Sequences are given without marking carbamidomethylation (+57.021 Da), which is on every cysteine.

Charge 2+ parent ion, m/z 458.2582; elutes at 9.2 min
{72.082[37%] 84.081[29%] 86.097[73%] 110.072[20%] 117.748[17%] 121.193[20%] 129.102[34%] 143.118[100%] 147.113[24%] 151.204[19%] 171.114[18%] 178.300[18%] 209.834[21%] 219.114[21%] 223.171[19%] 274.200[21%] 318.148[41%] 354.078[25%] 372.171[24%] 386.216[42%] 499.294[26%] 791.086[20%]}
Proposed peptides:
- AVM[Oxidation]VIPNR (0.95)
Chemical formula: C39H70N12O11S; Monoisotopic mass: 914.5008 Da; Share of listed intensity explained: 50%; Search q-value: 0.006; Protein match: Homoserine kinase (thrB, O25690); Residues: 160-167; Organism: Helicobacter pylori; Neutral mass: 914.502 Da
Peak labels: 72.082 (V immonium), 86.097 (L/I immonium), 143.118 (a2), 171.114 (b2), 318.148 (b3), 386.216 (y3), 499.294 (y4)

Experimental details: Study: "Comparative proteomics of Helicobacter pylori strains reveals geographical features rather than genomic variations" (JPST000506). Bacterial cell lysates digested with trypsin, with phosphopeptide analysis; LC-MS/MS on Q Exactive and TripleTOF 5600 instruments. Sample details: organism: Helicobacter pylori. Cleaved with trypsin.